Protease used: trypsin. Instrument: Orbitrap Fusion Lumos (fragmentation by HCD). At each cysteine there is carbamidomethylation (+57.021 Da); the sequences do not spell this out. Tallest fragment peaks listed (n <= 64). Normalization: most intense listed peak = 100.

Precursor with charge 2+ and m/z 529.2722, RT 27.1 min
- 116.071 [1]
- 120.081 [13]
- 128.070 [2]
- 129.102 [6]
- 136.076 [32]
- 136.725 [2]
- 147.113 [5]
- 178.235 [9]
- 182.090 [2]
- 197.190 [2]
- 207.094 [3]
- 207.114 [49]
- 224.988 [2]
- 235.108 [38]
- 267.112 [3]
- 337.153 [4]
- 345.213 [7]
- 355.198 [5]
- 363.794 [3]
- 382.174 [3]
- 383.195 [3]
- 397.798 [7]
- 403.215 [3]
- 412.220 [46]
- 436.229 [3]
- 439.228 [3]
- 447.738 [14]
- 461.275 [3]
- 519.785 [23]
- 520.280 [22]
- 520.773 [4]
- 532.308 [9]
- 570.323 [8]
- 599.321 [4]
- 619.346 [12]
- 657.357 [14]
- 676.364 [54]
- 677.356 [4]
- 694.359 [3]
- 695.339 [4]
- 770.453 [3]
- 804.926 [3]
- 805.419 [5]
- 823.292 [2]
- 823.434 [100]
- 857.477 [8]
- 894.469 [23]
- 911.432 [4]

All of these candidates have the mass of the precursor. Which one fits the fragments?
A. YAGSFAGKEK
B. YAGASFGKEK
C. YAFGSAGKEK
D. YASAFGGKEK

The answer is YAFGSAGKEK, option C.

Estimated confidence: 99%
Ion assignments:
120.081	imm. F
129.102	y1-H2O
136.076	imm. Y
147.113	y1
207.114	a2
235.108	b2
382.174	b3
403.215	y8-H2O 2+
412.220	y8 2+
439.228	y9-NH3 2+
447.738	y9 2+
461.275	y4
532.308	y5
619.346	y6
676.364	y7
805.419	y8-H2O
823.434	y8
894.469	y9
911.432	b9